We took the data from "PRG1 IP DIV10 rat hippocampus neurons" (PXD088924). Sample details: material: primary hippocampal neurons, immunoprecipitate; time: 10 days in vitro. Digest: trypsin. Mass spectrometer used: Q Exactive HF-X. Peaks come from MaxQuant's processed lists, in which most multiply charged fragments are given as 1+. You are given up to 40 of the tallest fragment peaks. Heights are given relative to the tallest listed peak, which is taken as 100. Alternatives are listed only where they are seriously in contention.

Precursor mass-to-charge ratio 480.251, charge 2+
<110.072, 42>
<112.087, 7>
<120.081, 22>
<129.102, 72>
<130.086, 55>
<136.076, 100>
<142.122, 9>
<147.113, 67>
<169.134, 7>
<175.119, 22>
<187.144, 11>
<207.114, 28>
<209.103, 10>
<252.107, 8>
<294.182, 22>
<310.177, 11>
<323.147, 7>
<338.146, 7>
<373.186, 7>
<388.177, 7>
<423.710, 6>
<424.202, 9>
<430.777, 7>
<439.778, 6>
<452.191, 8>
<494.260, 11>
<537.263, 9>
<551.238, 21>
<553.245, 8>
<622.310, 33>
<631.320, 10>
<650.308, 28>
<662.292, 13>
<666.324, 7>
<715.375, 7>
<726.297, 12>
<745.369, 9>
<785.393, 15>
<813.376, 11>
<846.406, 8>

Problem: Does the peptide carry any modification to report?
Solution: No, there is none to report.

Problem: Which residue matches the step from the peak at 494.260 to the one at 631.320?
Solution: The two peaks differ by 137.060; this matches histidine (H), residue mass 137.059.

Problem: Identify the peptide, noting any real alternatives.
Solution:
#1 LTNHAEFK [0.99]

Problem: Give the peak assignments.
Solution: Imm-H 110.072, Imm-F 120.081, y1-H2O 129.102, y1-NH3 130.086, y1 147.113, a2 187.144, y2 294.182, internal NHA 323.147, internal HAE 338.146, y6²⁺ 373.186, y7²⁺ 423.710, internal NHAE 452.191, y4 494.260, y5 631.320, b6 666.324, y6 745.369, y7 846.406

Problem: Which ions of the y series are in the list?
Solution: y1, y2, y4, y5, y6 and y7.

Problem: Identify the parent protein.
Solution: WD repeat domain 47 (Wdr47, G3V9M3), residues 153 to 160.